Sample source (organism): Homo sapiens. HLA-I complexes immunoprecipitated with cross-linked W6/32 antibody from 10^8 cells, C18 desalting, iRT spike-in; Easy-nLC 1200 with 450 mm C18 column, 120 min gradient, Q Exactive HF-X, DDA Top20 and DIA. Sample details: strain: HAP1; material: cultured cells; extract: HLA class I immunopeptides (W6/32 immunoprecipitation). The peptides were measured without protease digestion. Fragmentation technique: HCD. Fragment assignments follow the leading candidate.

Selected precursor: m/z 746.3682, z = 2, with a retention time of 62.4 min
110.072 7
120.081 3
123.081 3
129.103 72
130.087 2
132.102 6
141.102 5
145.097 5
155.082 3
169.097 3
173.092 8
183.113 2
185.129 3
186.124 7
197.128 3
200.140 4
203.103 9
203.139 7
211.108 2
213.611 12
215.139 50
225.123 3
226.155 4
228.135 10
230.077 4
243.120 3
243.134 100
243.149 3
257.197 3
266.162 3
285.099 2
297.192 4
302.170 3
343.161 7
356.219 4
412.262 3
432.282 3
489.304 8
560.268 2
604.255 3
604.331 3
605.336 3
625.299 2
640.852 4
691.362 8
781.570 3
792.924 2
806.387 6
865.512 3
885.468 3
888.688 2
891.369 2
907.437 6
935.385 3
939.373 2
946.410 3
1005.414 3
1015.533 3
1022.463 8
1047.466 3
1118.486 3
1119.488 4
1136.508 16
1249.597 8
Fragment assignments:
m/z 132.102: y1
m/z 203.139: y2
m/z 432.282: y4
m/z 489.304: y5
m/z 604.331: y6
m/z 691.362: y7
m/z 806.387: y8
m/z 907.437: y9
m/z 1022.463: y10
m/z 1136.508: y11
m/z 1249.597: y12
m/z 625.299: y12++
m/z 243.134: b2
m/z 356.219: b3
m/z 185.129: y2-H2O
m/z 1119.488: y11-NH3
m/z 225.123: b2-H2O
m/z 215.139: a2
m/z 145.097: TA-CO internal
m/z 155.082: TA-H2O internal
m/z 173.092: TA internal
m/z 186.124: GK internal
m/z 200.140: IN-CO internal
m/z 228.135: IN internal
m/z 230.077: ND internal
m/z 343.161: IND internal
Best hit: IEINDTDSDGKTAL [99%]
Molecular formula: C61H102N16O27
Precursor mass error: +7.9 ppm
Matched intensity: 60%
Bonds covered: 11 of 13
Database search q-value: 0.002
Source protein: 2-5A-dependent ribonuclease (RNASEL, Q05823)
Protein positions: 264-277
Precursor neutral mass: 1490.722 Da